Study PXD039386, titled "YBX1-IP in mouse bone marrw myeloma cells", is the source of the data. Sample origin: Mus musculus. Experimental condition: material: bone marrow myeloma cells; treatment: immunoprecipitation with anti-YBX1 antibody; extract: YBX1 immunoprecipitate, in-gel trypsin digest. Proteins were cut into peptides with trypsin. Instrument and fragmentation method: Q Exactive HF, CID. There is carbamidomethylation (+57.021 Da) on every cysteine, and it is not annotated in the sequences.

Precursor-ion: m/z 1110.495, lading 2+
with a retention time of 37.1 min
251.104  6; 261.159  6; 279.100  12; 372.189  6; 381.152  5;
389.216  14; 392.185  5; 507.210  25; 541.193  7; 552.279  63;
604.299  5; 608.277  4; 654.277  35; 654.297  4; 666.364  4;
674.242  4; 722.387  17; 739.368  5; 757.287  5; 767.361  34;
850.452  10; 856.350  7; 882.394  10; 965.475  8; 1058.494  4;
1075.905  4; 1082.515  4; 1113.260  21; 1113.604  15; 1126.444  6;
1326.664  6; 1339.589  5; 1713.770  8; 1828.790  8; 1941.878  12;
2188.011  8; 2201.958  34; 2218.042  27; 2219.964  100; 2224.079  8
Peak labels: y2+ at 261.16; y3+ at 389.22; y4+ at 552.28; y6+ at 722.39; y7+ at 850.45; y8+ at 965.48; y14+ at 1713.77; y15+ at 1828.79; y16+ at 1941.88; b2+ at 279.10; b3+ at 392.19; b4+ at 507.21; b5+ at 654.28; b6+ at 767.36; b7+ at 882.39; b9+ at 1126.44; y3-NH3+ at 372.19; a2+ at 251.10; a6+ at 739.37; parent+ at 2219.96
Candidate: DYLDFLDDEEDQGIYQNK (99%)
Elemental formula: C97H138N22O38 | Calculated mass: 2218.9542 Da | Intensity explained: 68% | Backbone bonds with an ion: 13 of 17 | Protein: DNA replication licensing factor MCM3 (Mcm3, P25206) | Protein's organism: Mus musculus | Precursor neutral mass: 2218.975 Da